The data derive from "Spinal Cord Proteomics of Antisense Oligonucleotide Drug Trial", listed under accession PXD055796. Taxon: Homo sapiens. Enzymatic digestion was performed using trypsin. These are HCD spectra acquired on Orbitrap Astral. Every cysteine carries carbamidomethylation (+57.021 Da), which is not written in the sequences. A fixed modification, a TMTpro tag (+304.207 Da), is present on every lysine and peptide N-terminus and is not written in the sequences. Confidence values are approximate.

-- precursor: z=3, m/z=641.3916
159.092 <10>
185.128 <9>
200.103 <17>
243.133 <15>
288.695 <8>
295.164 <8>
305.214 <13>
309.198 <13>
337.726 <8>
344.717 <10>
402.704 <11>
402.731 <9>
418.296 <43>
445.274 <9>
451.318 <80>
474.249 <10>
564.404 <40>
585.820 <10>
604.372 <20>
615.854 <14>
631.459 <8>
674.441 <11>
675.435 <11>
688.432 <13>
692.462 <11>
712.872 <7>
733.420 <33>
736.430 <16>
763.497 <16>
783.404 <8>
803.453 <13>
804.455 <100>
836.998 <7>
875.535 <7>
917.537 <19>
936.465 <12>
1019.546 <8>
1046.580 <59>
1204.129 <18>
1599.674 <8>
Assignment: LWEALEIAQLK
Posterior probability: 99%
Modified residues: only the fixed ones
Molecular formula: C78[13C]14H150N16[15N]4O23
Share of listed intensity explained: 67%
Neutral mass: 1921.153 Da
Residues the ladder does not order: none
Peak assignments: y1 451.318 | y2 564.404 | y3 692.462 | y4 763.497 | b1 418.296 | b2 604.372 | b3 733.420 | b4 804.455 | b5 917.537 | b6 1046.580 | y3-NH3 675.435 | int. AL 185.128 | int. AQ 200.103 | int. LE 243.133 | imm W 159.092 | whole tag 305.214